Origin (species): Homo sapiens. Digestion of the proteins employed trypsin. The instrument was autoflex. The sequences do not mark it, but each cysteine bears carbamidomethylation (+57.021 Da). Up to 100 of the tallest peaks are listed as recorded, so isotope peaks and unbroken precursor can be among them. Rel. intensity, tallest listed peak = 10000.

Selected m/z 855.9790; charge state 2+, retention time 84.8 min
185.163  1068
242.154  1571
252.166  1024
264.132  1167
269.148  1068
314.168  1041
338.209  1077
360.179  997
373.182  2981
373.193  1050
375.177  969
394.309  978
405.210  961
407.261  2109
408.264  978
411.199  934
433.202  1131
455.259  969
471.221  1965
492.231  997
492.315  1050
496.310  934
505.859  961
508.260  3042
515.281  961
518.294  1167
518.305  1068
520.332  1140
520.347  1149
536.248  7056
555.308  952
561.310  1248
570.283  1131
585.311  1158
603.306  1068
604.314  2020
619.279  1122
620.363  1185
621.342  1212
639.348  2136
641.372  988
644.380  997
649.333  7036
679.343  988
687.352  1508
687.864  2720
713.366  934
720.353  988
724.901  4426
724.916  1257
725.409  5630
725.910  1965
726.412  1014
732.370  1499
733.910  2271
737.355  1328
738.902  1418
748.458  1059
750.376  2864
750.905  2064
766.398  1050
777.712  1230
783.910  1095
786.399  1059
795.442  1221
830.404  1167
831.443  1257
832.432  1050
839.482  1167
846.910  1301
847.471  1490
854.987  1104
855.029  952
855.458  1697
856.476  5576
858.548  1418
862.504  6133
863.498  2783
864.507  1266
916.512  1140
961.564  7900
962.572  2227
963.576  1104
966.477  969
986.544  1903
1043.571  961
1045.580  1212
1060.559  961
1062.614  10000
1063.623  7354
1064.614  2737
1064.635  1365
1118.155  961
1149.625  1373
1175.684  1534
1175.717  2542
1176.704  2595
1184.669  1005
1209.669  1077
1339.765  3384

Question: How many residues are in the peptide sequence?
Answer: The peptide has 14 residues.

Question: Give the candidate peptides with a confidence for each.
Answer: MLQYLTVNDLLFLK (confidence 0.99)

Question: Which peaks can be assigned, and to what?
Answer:
373.193: b3
405.210: LQY internal
407.261: y3
408.264: y3 13C
518.294: LQYL internal
520.347: y4
536.248: b4
621.342: a5
649.333: b5
724.916: y12-H2O++
725.409: y12-NH3++
725.910: y12-NH3++ 13C
726.412: y12-NH3++ 13C2
732.370: b6-H2O
733.910: y12++
748.458: y6
750.376: b6
831.443: b7-H2O
832.432: b7-NH3
847.471: precursor-NH3++
862.504: y7
961.564: y8
962.572: y8 13C
963.576: y8 13C2
1045.580: y9-NH3
1062.614: y9
1063.623: y9 13C
1064.635: y9 13C2
1175.717: y10

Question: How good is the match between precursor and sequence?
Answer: m/z calculated: 855.9786. Resulting error: +0.5 ppm.

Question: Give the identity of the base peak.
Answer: The peak at m/z 1062.614 comes from y9, that is, the last 9 residues (TVNDLLFLK), charge 1+.